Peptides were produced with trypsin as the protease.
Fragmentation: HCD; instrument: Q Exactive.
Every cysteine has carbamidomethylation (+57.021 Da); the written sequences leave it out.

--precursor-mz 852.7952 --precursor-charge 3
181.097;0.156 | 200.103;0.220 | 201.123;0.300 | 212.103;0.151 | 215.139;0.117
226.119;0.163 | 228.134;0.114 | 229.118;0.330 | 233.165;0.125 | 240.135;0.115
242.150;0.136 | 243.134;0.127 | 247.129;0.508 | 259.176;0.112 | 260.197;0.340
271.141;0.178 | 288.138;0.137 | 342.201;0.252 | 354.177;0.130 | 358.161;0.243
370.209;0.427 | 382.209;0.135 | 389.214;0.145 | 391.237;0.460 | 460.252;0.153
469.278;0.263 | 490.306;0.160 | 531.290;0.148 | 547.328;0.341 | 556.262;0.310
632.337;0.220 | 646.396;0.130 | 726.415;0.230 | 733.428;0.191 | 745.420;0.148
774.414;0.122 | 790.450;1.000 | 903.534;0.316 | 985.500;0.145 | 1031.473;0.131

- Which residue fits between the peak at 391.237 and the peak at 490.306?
  The difference is 99.069, which corresponds to valine (V), residue mass 99.068.

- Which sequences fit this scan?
  VAAQVSGLGDSPTLEDLIGSVGVMLK (secure, 99%)

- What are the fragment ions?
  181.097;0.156 unassigned | 200.103;0.220 int AQ | 201.123;0.300 int DL-CO | 212.103;0.151 unassigned | 215.139;0.117 int TL
226.119;0.163 unassigned | 228.134;0.114 int QV | 229.118;0.330 int DL | 233.165;0.125 unassigned | 240.135;0.115 unassigned
242.150;0.136 b3 | 243.134;0.127 int LE | 247.129;0.508 unassigned | 259.176;0.112 unassigned | 260.197;0.340 y2
271.141;0.178 int AAQ | 288.138;0.137 int GVM | 342.201;0.252 int DLI | 354.177;0.130 unassigned | 358.161;0.243 int LED
370.209;0.427 b4 | 382.209;0.135 unassigned | 389.214;0.145 unassigned | 391.237;0.460 y3 | 460.252;0.153 unassigned
469.278;0.263 b5 | 490.306;0.160 y4 | 531.290;0.148 unassigned | 547.328;0.341 y5 | 556.262;0.310 int PTLED
632.337;0.220 unassigned | 646.396;0.130 y6 | 726.415;0.230 b8 | 733.428;0.191 y7 | 745.420;0.148 unassigned
774.414;0.122 unassigned | 790.450;1.000 y8 | 903.534;0.316 y9 | 985.500;0.145 b11 | 1031.473;0.131 unassigned

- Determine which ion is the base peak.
  Ion: y8. m/z: 790.450. Corresponds to the last 8 residues (GSVGVMLK), charge 1+.

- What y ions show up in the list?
  y2, y3, y4, y5, y6, y7, y8 and y9.

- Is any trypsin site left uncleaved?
  None.